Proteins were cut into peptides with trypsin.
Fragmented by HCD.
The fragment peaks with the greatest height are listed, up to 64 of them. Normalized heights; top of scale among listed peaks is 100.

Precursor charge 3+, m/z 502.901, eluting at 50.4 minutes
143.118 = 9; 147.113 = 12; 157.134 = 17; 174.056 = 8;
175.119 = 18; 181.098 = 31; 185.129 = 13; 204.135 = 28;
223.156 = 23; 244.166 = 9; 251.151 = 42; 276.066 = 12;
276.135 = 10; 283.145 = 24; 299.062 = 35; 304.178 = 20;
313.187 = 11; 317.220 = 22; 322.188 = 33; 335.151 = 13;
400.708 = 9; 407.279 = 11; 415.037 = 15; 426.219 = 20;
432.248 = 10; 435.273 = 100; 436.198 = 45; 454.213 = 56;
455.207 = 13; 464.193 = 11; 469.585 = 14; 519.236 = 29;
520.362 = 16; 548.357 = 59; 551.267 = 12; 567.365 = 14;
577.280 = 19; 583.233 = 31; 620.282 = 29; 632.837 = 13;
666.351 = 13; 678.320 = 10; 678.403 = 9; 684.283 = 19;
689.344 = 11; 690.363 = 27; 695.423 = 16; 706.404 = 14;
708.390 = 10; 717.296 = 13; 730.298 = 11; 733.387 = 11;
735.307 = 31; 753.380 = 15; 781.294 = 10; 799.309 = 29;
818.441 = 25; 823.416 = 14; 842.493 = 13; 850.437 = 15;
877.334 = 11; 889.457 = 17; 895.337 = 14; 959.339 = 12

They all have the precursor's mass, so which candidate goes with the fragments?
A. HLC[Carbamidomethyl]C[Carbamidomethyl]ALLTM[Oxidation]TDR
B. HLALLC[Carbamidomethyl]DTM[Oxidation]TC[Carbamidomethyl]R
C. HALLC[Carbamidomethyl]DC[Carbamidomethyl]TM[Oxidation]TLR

Option B, HLALLC[Carbamidomethyl]DTM[Oxidation]TC[Carbamidomethyl]R.

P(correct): 0.99
Explained peaks: 175.119 = y1; 335.151 = y2; 436.198 = y3; 583.233 = y4; 684.283 = y5; 799.309 = y6; 959.339 = y7; 251.151 = b2; 322.188 = b3; 435.273 = b4; 548.357 = b5; 708.390 = b6; 823.416 = b7; 519.236 = y4-CH4SO; 620.282 = y5-CH4SO; 735.307 = y6-CH4SO; 781.294 = y6-H2O; 895.337 = y7-CH4SO; 304.178 = b3-H2O; 223.156 = a2; 407.279 = a4; 520.362 = a5